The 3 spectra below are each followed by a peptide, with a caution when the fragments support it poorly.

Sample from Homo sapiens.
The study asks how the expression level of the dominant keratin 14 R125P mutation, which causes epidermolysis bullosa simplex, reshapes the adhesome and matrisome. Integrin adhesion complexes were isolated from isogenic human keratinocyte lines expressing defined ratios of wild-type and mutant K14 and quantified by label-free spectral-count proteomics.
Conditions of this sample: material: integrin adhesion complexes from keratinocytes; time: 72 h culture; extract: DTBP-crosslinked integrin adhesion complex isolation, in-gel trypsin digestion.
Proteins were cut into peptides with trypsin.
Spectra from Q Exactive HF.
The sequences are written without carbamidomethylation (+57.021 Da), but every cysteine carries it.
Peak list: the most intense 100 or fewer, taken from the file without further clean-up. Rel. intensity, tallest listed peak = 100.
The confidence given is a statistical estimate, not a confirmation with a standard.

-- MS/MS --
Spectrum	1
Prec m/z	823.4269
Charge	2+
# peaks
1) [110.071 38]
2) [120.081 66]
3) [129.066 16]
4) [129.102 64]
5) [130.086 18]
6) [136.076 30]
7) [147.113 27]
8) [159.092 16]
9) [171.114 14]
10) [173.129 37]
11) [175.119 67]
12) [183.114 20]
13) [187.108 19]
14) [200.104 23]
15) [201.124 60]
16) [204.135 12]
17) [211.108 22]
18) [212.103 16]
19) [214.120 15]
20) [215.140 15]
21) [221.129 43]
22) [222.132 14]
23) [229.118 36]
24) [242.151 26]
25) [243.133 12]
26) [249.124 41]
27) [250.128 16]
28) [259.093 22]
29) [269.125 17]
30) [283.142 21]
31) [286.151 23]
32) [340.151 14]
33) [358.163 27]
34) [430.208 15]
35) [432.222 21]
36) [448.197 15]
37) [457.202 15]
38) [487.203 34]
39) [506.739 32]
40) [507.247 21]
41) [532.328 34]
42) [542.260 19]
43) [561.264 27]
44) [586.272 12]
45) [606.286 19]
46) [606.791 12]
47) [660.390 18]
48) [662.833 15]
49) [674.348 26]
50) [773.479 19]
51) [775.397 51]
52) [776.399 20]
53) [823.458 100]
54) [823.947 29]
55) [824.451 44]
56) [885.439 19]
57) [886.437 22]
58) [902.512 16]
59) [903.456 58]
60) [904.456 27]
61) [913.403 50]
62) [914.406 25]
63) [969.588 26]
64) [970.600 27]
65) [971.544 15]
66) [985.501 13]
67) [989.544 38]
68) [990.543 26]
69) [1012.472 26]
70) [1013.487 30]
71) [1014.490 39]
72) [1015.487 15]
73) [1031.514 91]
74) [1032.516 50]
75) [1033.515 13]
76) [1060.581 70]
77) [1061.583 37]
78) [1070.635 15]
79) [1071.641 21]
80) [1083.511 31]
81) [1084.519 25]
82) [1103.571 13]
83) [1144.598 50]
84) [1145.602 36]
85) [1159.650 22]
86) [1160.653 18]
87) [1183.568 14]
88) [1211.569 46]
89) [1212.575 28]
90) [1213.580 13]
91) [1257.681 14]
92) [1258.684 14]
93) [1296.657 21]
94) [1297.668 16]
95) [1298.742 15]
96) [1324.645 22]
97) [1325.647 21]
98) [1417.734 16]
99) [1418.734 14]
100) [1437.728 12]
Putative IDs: {"[+42.0106]-SVEEVASEIQPFLR": 0.65}
Annotation: 1060.581 -> y9, 175.119 -> y1, 120.081 -> imm. F, 201.124 -> a2, 1211.569 -> b11, 989.544 -> y8, 1061.583 -> y9 isotope, 229.118 -> b2, 532.328 -> y4, 487.203 -> b4, 1212.575 -> b11 isotope, 358.163 -> b3, 990.543 -> y8 isotope, 1159.650 -> y10, 211.108 -> b2-H2O, 773.479 -> y6, 660.390 -> y5, 1160.653 -> y10 isotope, 1417.734 -> y12, 902.512 -> y7, 971.544 -> y8-H2O, 1418.734 -> y12 isotope, 340.151 -> b3-H2O, 1213.580 -> b11 2nd isotope, 586.272 -> b5

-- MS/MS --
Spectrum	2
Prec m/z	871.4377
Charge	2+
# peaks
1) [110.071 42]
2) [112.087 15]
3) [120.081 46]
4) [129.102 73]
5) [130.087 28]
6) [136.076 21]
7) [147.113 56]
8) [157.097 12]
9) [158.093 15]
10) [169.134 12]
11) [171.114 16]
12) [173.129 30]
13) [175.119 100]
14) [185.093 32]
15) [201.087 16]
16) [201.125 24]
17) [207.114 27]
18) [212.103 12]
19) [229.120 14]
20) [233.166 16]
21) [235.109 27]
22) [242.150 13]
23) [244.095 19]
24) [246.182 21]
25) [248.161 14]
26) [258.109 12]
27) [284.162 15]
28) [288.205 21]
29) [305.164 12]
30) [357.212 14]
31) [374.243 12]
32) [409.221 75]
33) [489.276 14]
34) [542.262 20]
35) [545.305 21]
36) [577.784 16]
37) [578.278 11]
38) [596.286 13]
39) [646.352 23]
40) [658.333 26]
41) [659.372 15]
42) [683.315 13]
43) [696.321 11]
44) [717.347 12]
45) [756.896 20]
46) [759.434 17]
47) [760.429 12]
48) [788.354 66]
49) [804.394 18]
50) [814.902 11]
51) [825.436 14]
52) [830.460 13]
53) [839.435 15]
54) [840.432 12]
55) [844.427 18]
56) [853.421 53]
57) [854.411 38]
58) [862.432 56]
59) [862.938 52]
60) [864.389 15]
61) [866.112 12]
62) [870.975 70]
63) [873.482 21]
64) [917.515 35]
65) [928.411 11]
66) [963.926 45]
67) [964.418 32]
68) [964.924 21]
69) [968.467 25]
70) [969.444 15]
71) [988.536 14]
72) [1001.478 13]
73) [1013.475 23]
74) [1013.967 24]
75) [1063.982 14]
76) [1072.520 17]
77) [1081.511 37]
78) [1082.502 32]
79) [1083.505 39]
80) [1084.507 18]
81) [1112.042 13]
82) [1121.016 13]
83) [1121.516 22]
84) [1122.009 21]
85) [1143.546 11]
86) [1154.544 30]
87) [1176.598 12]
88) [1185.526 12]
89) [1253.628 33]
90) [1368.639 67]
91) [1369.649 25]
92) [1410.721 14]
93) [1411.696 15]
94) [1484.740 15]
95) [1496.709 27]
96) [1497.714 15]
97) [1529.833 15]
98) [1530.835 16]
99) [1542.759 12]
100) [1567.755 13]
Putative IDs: {"[+42.0106]-AALEQREQDAVDQVK": 0.55}
Annotation: 129.102 -> y1-H2O, 1368.639 -> b12, 147.113 -> y1, 862.432 -> parent-H2O^2, 862.938 -> parent-H2O^2 isotope, 1083.505 -> b9, 1253.628 -> b11, 185.093 -> b2, 1154.544 -> b10, 130.087 -> y1-NH3, 1496.709 -> b13, 658.333 -> y11^2, 968.467 -> b8, 1369.649 -> b12 isotope, 1013.475 -> y9-H2O, 246.182 -> y2, 542.262 -> b9^2, 1084.507 -> b9 isotope, 577.784 -> b10^2, 112.087 -> imm. R-NH3, 659.372 -> y6, 1497.714 -> b13 isotope, 357.212 -> y3-NH3, 489.276 -> y4, 374.243 -> y3, 157.097 -> a2, 814.902 -> y14^2

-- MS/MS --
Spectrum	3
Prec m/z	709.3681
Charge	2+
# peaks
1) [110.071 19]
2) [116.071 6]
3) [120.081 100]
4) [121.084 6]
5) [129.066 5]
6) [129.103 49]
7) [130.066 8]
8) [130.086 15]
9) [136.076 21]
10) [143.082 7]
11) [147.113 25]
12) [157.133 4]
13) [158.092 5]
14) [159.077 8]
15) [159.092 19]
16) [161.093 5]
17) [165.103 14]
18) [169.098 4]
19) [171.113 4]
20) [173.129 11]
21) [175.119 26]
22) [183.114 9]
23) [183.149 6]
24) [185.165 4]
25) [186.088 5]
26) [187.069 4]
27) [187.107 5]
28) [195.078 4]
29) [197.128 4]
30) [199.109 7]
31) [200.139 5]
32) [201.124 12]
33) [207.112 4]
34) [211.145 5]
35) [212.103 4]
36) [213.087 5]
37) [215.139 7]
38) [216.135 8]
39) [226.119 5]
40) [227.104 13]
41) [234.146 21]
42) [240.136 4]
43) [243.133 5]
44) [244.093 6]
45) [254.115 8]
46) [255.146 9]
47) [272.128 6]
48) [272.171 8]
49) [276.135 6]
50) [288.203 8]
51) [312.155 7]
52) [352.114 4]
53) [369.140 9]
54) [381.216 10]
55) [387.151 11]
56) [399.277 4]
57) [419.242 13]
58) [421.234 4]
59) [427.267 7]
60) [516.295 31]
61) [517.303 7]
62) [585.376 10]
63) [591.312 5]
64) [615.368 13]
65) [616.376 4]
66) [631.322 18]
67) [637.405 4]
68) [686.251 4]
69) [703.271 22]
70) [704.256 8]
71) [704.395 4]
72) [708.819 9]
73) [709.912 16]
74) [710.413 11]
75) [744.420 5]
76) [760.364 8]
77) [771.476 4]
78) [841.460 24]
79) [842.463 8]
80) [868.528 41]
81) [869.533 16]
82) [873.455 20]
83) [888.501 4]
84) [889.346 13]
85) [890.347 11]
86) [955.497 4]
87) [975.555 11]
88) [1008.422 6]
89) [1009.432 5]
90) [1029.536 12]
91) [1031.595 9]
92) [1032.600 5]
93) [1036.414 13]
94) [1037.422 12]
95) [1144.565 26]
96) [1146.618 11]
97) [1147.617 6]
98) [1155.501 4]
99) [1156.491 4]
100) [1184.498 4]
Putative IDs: {"[+42.0106]-TQDYPSVPTLVR": 0.85}
Formula: C63H100N16O21
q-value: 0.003
Protein match: Integrin beta-4 (ITGB4, P16144)
Annotation: 868.528 -> y8, 516.295 -> y9^2, 1144.565 -> b10, 175.119 -> y1, 136.076 -> imm. Y, 869.533 -> y8 isotope, 387.151 -> b3, 1146.618 -> y10, 585.376 -> y5, 381.216 -> int PSVP, 1031.595 -> y9, 369.140 -> b3-H2O, 254.115 -> b2-H2O, 1147.617 -> y10 isotope, 272.128 -> b2, 116.071 -> a1, 1032.600 -> y9 isotope, 158.092 -> y1-NH3, 771.476 -> y7